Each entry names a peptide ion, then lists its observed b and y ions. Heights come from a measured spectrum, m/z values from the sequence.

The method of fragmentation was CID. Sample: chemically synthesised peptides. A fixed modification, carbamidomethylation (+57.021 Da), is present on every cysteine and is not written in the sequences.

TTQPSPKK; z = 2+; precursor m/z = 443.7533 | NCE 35
147.113 30 y1
203.103 1 b2
230.150 4 y4++
275.208 2 y2
331.161 100 b3
342.706 7 y6++
370.701 56 b7++
372.261 40 y3
393.229 7 y7++
428.214 44 b4
459.293 5 y4
515.246 23 b5
556.345 9 y5
612.299 6 b6
684.404 5 y6
740.394 84 b7
785.452 1 y7

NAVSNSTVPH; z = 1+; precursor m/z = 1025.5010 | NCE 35
285.156 1 b3
352.198 4 y3
372.188 5 b4
453.246 12 y4
486.231 5 b5
540.278 10 y5
573.263 9 b6
654.321 6 y6
674.310 14 b7
741.353 22 y7
773.379 100 b8
840.421 14 y8
870.432 3 b9
911.458 5 y9

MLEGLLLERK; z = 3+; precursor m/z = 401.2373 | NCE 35
147.113 1 y1
152.111 2 y2++
216.632 1 y3++
245.132 15 b2
273.174 2 y4++
303.214 3 y2
329.716 1 y5++
374.174 2 b3
414.769 11 y7++
432.257 3 y3
479.290 100 y8++
528.299 1 b9++
544.280 3 b5
545.341 8 y4
657.364 1 b6
658.425 2 y5
770.448 1 b7
771.509 1 y6
828.530 1 y7
899.491 1 b8
957.573 1 y8